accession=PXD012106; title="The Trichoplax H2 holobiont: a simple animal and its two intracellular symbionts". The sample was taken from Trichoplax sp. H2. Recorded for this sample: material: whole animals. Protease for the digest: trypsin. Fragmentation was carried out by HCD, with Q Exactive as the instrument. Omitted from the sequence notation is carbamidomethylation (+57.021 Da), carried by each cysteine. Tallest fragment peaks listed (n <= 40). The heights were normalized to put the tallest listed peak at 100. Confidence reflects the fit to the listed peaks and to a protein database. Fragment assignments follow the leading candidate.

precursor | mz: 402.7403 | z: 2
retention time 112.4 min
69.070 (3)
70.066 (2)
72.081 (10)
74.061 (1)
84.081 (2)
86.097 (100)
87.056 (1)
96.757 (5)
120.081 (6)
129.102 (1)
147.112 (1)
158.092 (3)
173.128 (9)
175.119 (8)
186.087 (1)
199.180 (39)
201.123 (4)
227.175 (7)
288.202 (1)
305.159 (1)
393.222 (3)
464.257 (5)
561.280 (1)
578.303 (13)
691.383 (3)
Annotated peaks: 175.119 is y1, 393.222 is y3, 464.257 is y4, 578.303 is y5, 691.383 is y6, 227.175 is b2, 158.092 is y1-NH3, 305.159 is y2-NH3, 561.280 is y5-NH3, 199.180 is a2, 186.087 is int NA, 86.097 is immonium L/I, 87.056 is immonium N, 120.081 is immonium F
Candidate: ILNAAFR
Estimated confidence: 99%
Could also be: none
PTMs: none
Chemical formula: C37H61N11O9
Calculated monoisotopic mass: 803.4654 Da
Precursor error: +0.8 ppm
Bond coverage: 5 of 6
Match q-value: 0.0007
From protein: Cytochrome c oxidase subunit 5A, mitochondrial (TRIADDRAFT_22356, B3RT21)
Protein positions: 42-48
Neutral mass: 803.466 Da